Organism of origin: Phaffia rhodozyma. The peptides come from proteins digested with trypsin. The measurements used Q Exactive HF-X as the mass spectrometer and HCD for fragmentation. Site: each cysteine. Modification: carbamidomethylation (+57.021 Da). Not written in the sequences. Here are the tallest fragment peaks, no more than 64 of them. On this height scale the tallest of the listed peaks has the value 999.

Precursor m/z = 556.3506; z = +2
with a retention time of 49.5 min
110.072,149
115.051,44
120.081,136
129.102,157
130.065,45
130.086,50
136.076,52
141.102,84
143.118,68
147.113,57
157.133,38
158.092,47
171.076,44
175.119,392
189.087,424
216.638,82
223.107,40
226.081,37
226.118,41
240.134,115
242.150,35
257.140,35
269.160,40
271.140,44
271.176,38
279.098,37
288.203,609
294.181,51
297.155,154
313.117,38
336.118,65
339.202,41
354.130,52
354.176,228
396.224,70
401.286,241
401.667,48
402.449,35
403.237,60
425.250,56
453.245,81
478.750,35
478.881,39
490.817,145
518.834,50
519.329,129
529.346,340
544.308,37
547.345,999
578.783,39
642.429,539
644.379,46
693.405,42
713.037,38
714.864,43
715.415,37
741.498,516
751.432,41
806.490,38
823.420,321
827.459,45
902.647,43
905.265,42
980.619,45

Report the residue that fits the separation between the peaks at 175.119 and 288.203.
Gap of 113.084 observed, consistent with residue mass 113.084 for leucine or isoleucine (L/I).

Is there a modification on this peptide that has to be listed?
Yes. Modification entry: a diglycine remnant of ubiquitin on K2.

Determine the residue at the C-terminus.
That is arginine (R).

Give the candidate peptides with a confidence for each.
QK(+114.04)VLQLIR - 0.99

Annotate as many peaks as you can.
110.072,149 [?]
115.051,44 [?]
120.081,136 [?]
129.102,157 [?]
130.065,45 [?]
130.086,50 [?]
136.076,52 [?]
141.102,84 [?]
143.118,68 [?]
147.113,57 [?]
157.133,38 [?]
158.092,47 [y1-NH3]
171.076,44 [?]
175.119,392 [y1]
189.087,424 [?]
216.638,82 [?]
223.107,40 [?]
226.081,37 [?]
226.118,41 [?]
240.134,115 [?]
242.150,35 [internal-LQ]
257.140,35 [?]
269.160,40 [?]
271.140,44 [?]
271.176,38 [y2-NH3]
279.098,37 [?]
288.203,609 [y2]
294.181,51 [?]
297.155,154 [?]
313.117,38 [?]
336.118,65 [?]
339.202,41 [?]
354.130,52 [?]
354.176,228 [b2-NH3]
396.224,70 [?]
401.286,241 [y3]
401.667,48 [?]
402.449,35 [?]
403.237,60 [?]
425.250,56 [?]
453.245,81 [b3-NH3]
478.750,35 [?]
478.881,39 [?]
490.817,145 [?]
518.834,50 [?]
519.329,129 [?]
529.346,340 [y4]
544.308,37 [?]
547.345,999 [prec-H2O^2]
578.783,39 [?]
642.429,539 [y5]
644.379,46 [?]
693.405,42 [b5-H2O]
713.037,38 [?]
714.864,43 [?]
715.415,37 [?]
741.498,516 [y6]
751.432,41 [?]
806.490,38 [b6-H2O]
823.420,321 [?]
827.459,45 [?]
902.647,43 [?]
905.265,42 [?]
980.619,45 [?]

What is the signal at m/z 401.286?
At m/z 401.286: y3, corresponding to the last 3 residues (LIR), charge 1+.